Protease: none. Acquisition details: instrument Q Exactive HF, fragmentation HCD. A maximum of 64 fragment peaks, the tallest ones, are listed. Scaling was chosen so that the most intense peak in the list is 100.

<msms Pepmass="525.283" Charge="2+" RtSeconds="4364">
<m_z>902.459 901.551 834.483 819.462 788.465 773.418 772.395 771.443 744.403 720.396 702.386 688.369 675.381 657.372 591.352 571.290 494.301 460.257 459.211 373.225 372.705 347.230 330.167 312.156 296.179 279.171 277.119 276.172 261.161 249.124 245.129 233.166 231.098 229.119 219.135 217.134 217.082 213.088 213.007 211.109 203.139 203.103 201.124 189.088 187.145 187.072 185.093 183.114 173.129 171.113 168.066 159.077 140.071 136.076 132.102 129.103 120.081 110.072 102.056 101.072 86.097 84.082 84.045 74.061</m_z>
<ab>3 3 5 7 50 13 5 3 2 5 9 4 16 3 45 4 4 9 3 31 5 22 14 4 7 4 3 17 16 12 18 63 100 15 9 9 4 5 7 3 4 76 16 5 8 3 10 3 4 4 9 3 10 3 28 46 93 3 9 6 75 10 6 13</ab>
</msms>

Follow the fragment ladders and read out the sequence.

In neutral form, the 2+ precursor at m/z 525.283 has a mass of 1048.551 Da.

From the C-terminus, the y series, with water plus one proton (19.018) as its origin:
y1 132.102: +113.084 = L/I
y2 219.135: +87.033 = S
y3 347.230: +128.095 = K
y4 494.301: +147.071 = F
y5 591.352: +97.051 = P
y6 720.396: +129.044 = E
y7 819.462: +99.066 = V
Step from the last y ion to MH+: 230.10 = a mass that would fit E + T, or M + V

b ions in order from the N-terminus, measured from a proton (1.007):
b2 231.098: +230.091 = a mass that would fit E + T, or M + V
b3 330.167: +99.069 = V
b4 459.211: +129.044 = E

Sequence with mass gaps: <gap 230.091>VEPFKSL. Any L could be I.

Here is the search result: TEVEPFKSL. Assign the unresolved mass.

230.091 = TE (calculated 230.090)
Whole peptide: calculated 1048.544 Da, measured 1048.551.

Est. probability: 99%
Interpreted peaks: 74.061: a1; 84.045: Imm-E-18; 84.082: Imm-K-17; 86.097: Imm-L/I; 102.056: Imm-E; 120.081: Imm-F; 132.102: y1; 201.124: y2-18; 203.103: a2; 211.109: internal EV-18; 213.088: b2-18; 217.134: internal PF-28; 219.135: y2; 229.119: internal EV; 231.098: b2; 245.129: internal PF; 276.172: internal FK; 296.179: y5^2; 312.156: b3-18; 330.167: b3; 347.230: y3; 373.225: internal PFK; 459.211: b4; 460.257: internal PFKS; 494.301: y4; 591.352: y5; 702.386: y6-18; 720.396: y6; 819.462: y7